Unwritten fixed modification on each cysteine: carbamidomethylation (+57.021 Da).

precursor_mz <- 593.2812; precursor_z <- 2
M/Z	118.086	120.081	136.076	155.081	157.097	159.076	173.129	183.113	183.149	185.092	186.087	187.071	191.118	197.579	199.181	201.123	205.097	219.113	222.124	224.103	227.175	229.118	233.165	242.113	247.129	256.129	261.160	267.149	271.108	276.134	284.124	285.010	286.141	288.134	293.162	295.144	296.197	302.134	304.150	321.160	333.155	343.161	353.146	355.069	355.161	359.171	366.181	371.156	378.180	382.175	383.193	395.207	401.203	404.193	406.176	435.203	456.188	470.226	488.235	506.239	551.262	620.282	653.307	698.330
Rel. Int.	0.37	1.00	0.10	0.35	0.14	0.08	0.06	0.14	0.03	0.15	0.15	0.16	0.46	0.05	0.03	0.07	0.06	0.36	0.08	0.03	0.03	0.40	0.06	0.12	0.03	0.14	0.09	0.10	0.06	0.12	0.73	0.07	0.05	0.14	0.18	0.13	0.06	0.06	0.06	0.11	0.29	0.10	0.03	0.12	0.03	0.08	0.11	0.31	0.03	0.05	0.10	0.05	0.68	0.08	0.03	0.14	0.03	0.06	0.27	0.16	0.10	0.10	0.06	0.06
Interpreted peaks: y1 at 118.09, y2 at 247.13, y3 at 304.15, y4 at 401.20, y5 at 488.24, b2 at 219.11, b3 at 276.13, b4 at 404.19, b5 at 551.26, b6 at 698.33, y2-H2O at 229.12, y3-H2O at 286.14, y4-H2O at 383.19, y5-H2O at 470.23, a2 at 191.12, int PG at 155.08, int SP-CO at 157.10, int GE-CO at 159.08, int SP at 185.09, int GQ at 186.09, int GE at 187.07, int FG at 205.10, int SPG-H2O at 224.10, int SPG at 242.11, int FF-CO at 267.15, int PGE at 284.12, int FF at 295.14, int FGQ at 333.16, int SPGE at 371.16, int FFS at 382.18, immonium F at 120.08
Peptide call: AFGQFFSPGEV
Match probability: 99%
Chemical formula: C57H76N12O16 | Mass error: -2.0 ppm | Bonds covered: 9 of 10 | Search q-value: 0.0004 | Observed mass: 1184.548 Da | Cleavage: one end was not made by the enzyme | Stretches of unproven order: A1-F2

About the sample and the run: The sample analysed here came from Homo sapiens. Sample conditions: material: sputum. Digestion protease: trypsin. MS used: Q Exactive HF.